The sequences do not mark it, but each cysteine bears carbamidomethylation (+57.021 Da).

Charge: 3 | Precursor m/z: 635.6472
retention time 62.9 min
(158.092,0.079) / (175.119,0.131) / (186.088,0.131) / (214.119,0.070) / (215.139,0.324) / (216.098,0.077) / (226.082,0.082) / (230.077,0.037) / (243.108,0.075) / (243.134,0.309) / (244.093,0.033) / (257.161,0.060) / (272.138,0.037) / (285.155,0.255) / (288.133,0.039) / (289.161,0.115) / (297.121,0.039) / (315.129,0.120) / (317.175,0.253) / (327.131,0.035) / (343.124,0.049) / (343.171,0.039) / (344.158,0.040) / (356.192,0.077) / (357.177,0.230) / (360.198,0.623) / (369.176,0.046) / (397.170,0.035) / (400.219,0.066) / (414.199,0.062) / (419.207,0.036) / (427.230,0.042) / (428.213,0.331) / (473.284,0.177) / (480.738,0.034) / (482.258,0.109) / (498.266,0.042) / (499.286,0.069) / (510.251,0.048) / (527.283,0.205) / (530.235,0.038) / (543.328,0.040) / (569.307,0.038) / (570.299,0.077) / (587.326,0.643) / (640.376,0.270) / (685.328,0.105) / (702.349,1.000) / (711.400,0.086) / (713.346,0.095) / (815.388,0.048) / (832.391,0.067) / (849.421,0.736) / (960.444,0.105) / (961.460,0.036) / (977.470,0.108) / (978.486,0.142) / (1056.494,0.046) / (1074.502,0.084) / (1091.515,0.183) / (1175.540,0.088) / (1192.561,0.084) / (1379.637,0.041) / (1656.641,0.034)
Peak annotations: 175.119 [y1], 289.161 [y2], 360.198 [y3], 473.284 [y4], 587.326 [y5], 702.349 [y6], 849.421 [y7], 977.470 [y8], 1091.515 [y9], 1192.561 [y10], 243.134 [b2], 357.177 [b3], 428.213 [b4], 527.283 [b5], 158.092 [y1-NH3], 272.138 [y2-NH3], 343.171 [y3-NH3], 570.299 [y5-NH3], 685.328 [y6-NH3], 832.391 [y7-NH3], 960.444 [y8-NH3], 1074.502 [y9-NH3], 1175.540 [y10-NH3], 510.251 [b5-NH3], 215.139 [a2], 400.219 [a4], 499.286 [a5], 186.088 [int NA], 216.098 [int TN], 226.082 [int EN-H2O], 230.077 [int DN], 243.108 [int NQ], 244.093 [int EN], 285.155 [int NAV], 288.133 [int WT], 297.121 [int ENA-H2O], 315.129 [int ENA], 344.158 [int TNQ], 414.199 [int ENAV], 530.235 [int WTNQ]
Candidate sequences:
* LENAVWTNQFDNIANR (99%)
Formula: C83H125N25O27; Precursor mass error: +1.1 ppm; Matched intensity: 80%; Backbone bonds with an ion: 14 of 15; Taxon: Sordaria macrospora; Observed mass: 1903.920 Da; Order taken from the database: L1-E2

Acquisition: Sampled organism(s): Sordaria macrospora. The sample: strain: R19027 (wild type); genotype: wild type; genome: PRJNA391581; material: mycelium; time: 7 days; medium: BMM liquid medium; method: trypsin digestion, pH 8. For digestion, trypsin was used.